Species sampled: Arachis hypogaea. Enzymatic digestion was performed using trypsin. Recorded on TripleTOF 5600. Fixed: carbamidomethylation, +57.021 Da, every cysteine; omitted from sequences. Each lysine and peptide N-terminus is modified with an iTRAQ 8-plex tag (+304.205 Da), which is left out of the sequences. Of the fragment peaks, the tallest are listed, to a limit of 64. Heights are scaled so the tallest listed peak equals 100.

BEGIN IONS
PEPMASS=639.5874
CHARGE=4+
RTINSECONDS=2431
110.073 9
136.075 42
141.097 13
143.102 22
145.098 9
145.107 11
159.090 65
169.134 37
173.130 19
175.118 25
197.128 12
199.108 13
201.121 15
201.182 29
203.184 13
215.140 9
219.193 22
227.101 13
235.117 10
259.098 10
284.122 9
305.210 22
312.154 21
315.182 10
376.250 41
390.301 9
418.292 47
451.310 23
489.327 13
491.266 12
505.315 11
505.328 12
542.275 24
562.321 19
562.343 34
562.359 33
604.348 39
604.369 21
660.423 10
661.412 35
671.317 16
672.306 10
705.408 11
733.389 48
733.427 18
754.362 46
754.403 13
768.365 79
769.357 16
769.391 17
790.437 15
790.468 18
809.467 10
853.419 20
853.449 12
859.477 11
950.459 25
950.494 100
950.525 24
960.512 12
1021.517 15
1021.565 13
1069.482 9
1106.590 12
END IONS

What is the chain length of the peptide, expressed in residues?
22 residues long.

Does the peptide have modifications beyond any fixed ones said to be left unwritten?
No, none to report.

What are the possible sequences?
{"ISGVESSGLTVDGVPVDSYLTR": "99%"}

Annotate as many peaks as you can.
136.075 -> immonium Y, 175.118 -> y1, 312.154 -> int(PVD), 390.301 -> a1, 418.292 -> b1, 505.328 -> b2, 562.343 -> b3, 661.412 -> b4, 754.362 -> y6, 790.468 -> b5, 853.449 -> y7, 859.477 -> b6-H2O, 950.494 -> y8, 1021.565 -> b8, 1106.590 -> y10

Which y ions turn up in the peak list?
y1, y6, y7, y8 and y10.